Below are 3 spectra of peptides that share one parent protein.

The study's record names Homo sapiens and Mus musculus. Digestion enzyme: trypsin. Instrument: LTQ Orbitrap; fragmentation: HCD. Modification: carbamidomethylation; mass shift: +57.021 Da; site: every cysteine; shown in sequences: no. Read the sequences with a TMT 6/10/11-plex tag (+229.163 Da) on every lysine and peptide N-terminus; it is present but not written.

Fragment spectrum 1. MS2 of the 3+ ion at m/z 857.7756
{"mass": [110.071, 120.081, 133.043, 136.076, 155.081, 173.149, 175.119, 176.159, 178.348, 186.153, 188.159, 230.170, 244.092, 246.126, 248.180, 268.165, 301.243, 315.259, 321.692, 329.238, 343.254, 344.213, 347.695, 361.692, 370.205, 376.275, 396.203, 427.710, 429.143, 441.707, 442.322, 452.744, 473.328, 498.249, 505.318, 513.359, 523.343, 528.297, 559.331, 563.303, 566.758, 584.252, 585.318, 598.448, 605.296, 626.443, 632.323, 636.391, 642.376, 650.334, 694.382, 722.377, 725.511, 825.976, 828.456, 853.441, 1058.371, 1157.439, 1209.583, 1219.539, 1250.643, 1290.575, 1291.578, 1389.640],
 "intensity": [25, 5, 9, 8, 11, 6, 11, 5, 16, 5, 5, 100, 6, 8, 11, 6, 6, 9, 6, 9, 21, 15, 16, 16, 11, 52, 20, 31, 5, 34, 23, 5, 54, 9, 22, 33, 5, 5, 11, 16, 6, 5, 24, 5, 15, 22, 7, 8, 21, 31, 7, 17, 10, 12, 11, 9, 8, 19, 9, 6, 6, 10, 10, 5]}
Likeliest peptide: NPSGHCLVDLPGLEGCYPK (confidence 99%)
Interpreted peaks: 110.07 -> imm. H; 133.04 -> imm. C(cam); 136.08 -> imm. Y; 230.17 -> intact tag; 268.17 -> internal LPG; 344.21 -> b1; 361.69 -> b5²⁺; 376.28 -> y1; 441.71 -> b6²⁺; 473.33 -> y2; 498.25 -> b7²⁺; 528.30 -> b3; 585.32 -> b4; 605.30 -> b9²⁺; 636.39 -> y3; 694.38 -> a5; 722.38 -> b5; 853.44 -> y5; 1209.58 -> b9

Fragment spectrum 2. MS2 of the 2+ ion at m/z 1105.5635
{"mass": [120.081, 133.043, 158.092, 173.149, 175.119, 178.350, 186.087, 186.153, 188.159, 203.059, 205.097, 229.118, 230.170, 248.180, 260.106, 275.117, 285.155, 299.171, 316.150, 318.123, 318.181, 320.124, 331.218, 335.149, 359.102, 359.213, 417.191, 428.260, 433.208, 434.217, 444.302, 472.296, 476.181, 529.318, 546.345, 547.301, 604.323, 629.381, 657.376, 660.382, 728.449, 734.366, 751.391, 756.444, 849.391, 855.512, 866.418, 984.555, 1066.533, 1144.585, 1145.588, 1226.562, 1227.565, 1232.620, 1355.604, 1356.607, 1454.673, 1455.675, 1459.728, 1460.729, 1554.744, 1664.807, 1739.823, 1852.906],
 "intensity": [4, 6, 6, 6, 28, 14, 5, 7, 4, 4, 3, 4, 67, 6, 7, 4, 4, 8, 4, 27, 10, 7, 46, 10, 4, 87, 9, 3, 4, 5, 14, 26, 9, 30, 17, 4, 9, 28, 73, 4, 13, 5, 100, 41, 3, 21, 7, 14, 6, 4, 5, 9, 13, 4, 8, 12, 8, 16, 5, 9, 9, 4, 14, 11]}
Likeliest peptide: ELGQVVECSLDFGLVCR (confidence 99%)
Interpreted peaks: 120.08 -> imm. F; 133.04 -> imm. C(cam); 158.09 -> y1-NH3; 175.12 -> y1; 186.09 -> internal GQ; 205.10 -> internal FG; 229.12 -> internal VE; 230.17 -> intact tag; 260.11 -> internal VC; 285.16 -> internal GQV; 299.17 -> internal LGQ; 316.15 -> internal SLD; 318.12 -> y2-NH3; 318.18 -> internal FGL; 320.12 -> internal DFG; 331.22 -> a1; 335.15 -> y2; 359.21 -> b1; 417.19 -> y3-NH3; 433.21 -> internal LDFG; 434.22 -> y3; 444.30 -> a2; 472.30 -> b2; 476.18 -> internal VECS; 529.32 -> b3; 547.30 -> y4; 604.32 -> y5; 629.38 -> a4; 657.38 -> b4; 728.45 -> a5; 734.37 -> y6-NH3; 751.39 -> y6; 756.44 -> b5; 849.39 -> y7-NH3; 855.51 -> b6; 866.42 -> y7; 984.56 -> b7; 1066.53 -> y9; 1144.59 -> b8; 1145.59 -> b8 M+1; 1226.56 -> y10; 1227.57 -> y10 M+1; 1355.60 -> y11; 1356.61 -> y11 M+1; 1454.67 -> y12; 1459.73 -> b11

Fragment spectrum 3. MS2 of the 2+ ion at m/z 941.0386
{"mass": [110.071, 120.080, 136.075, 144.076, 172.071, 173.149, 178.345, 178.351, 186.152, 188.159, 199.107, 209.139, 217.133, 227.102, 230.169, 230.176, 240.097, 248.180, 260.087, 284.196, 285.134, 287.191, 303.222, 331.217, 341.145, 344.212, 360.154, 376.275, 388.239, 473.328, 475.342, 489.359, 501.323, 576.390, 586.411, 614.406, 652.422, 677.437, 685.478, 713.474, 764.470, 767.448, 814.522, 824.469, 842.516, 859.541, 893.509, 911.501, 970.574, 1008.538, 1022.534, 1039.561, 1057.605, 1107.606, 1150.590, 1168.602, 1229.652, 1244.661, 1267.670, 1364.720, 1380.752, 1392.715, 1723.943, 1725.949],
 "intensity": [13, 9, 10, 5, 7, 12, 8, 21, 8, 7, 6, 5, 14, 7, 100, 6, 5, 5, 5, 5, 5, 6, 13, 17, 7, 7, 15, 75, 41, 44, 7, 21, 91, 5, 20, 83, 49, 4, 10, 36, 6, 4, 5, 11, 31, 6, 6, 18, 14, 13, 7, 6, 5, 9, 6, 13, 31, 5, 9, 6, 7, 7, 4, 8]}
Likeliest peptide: TGLLVEQSGDYIK (confidence 99%)
Interpreted peaks: 136.08 -> imm. Y; 230.17 -> intact tag; 260.09 -> internal SGD; 284.20 -> internal GLL; 303.22 -> a1; 331.22 -> b1; 376.28 -> y1; 388.24 -> b2; 473.33 -> a3; 489.36 -> y2; 501.32 -> b3; 586.41 -> a4; 614.41 -> b4; 652.42 -> y3; 685.48 -> a5; 713.47 -> b5; 767.45 -> y4; 814.52 -> a6; 824.47 -> y5; 842.52 -> b6; 911.50 -> y6; 970.57 -> b7; 1022.53 -> y7-NH3; 1039.56 -> y7; 1057.61 -> b8; 1150.59 -> y8-H2O; 1168.60 -> y8; 1229.65 -> b10; 1267.67 -> y9; 1364.72 -> a11; 1380.75 -> y10; 1392.72 -> b11

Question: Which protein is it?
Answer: Mucin-5B (MUC5B, Q9HC84, Homo sapiens).